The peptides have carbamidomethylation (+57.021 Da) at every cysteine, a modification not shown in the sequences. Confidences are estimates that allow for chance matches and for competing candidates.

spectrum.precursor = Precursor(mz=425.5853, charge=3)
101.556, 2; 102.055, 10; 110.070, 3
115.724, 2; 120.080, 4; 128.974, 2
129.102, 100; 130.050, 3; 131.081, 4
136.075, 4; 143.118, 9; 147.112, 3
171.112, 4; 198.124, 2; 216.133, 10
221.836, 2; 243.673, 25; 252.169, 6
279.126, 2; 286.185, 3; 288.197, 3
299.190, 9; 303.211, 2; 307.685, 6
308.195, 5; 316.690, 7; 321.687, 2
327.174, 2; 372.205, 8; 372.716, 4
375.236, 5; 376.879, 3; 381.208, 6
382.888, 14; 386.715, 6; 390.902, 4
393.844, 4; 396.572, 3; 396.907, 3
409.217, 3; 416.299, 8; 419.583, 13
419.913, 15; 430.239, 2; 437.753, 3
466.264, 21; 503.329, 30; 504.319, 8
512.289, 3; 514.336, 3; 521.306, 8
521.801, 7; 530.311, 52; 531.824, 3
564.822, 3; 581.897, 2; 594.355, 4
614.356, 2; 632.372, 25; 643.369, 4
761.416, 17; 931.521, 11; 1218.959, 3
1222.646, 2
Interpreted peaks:
147.112: y1+ +K
303.211: y2+ +R
416.299: y3+ +L
503.329: y4+ +S
252.169: y4++
632.372: y5+ +E
316.690: y5++
761.416: y6+ +E
381.208: y6++
437.753: y7++ +I
931.521: y8+ +G
466.264: y8++
530.311: y9++ +K
594.355: y10++ +K
396.572: y10+++
216.133: b2+ +SK
514.336: b5+ +KGI
643.369: b6+ +E
386.715: b7++ +E
564.822: b10++ +SLR
129.102: y1-H2O+
286.185: y2-NH3+
614.356: y5-H2O+
307.685: y5-H2O++
372.205: y6-H2O++
521.306: y9-H2O++
521.801: y9-NH3++
198.124: b2-H2O+
419.583: parent-H2O+++
419.913: parent-NH3+++
143.118: int. GI-CO
171.112: int. GI
102.055: immonium E
396.907: y10+++ isotope
Sequence: SKKGIEESLRK
Probability: 0.99
Chemical formula: C54H99N17O18
Share of listed intensity explained: 76%
Organism: Homo sapiens
Residues whose order the peaks leave open: none

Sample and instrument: Biological source: Homo sapiens. Protease for the digest: trypsin. The technique used to fragment the peptides was HCD.